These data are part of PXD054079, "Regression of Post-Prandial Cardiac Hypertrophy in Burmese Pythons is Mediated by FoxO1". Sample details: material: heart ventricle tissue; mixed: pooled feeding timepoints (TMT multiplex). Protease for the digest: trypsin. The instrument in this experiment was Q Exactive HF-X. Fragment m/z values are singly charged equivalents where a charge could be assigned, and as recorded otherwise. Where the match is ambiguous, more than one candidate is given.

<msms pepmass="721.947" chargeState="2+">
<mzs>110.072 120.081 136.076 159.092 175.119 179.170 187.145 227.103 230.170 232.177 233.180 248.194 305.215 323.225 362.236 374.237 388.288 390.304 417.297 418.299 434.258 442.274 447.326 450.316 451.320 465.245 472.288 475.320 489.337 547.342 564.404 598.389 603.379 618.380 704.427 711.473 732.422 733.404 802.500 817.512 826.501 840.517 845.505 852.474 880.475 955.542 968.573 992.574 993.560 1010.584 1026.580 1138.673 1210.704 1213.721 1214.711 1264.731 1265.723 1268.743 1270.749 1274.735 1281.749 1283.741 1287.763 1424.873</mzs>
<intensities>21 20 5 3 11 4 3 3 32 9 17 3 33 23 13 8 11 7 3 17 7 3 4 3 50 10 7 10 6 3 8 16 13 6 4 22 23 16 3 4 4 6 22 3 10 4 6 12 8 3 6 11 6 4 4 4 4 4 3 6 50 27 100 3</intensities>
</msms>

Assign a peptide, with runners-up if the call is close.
{"[+304.2071]-GLQELFK[+304.2071]": "99%"}

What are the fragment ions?
y1	451.320
intact tag	305.215
b4	732.422
y3	711.473
b5	845.505
immonium F	120.081
y2	598.389
b3	603.379
b1	362.236
b6	992.574
b2	475.320
y5	968.573
y4	840.517
a5	817.512
a2	447.326
a4	704.427

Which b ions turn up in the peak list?
b1, b2, b3, b4, b5 and b6.

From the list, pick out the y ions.
y1, y2, y3, y4 and y5.

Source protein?
UDP-glucose 4-epimerase (GALE, A0A9F5MTR6), residues 72 to 78.